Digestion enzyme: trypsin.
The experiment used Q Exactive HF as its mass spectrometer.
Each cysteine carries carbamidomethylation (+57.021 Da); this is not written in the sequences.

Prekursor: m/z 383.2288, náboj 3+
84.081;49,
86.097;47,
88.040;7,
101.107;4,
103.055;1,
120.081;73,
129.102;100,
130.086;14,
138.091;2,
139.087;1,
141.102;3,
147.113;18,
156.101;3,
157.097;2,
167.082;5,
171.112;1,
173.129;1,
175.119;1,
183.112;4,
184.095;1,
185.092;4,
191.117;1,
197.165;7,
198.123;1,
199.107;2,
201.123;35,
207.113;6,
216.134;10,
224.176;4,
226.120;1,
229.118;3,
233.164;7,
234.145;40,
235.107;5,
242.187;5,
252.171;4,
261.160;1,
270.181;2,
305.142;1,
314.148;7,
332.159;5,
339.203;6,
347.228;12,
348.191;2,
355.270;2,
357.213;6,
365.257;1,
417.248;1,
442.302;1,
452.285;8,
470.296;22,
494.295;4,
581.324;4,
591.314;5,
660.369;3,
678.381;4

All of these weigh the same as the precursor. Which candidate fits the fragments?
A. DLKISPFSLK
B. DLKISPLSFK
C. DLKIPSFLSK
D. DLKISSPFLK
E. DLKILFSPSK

C.

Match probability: 0.99
Peak assignments: 129.102 y1-H2O | 120.081 immonium F | 84.081 immonium K-NH3 | 86.097 immonium L/I | 234.145 y2 | 201.123 a2 | 470.296 b4 | 147.113 y1 | 130.086 y1-NH3 | 347.228 y3 | 216.134 y2-H2O | 452.285 b4-H2O | 88.040 a1 | 233.164 internal FL-CO | 314.148 internal PSF-H2O | 207.113 internal SF-CO | 339.203 b3-H2O | 357.213 b3 | 235.107 internal SF | 332.159 internal PSF | 242.187 internal LK | 167.082 internal PS-H2O | 581.324 y5 | 185.092 internal PS | 494.295 y4 | 678.381 y6 | 101.107 immonium K | 660.369 y6-H2O | 229.118 b2 | 157.097 internal PS-CO | 355.270 internal LKI | 348.191 internal SFL | 261.160 internal FL | 442.302 a4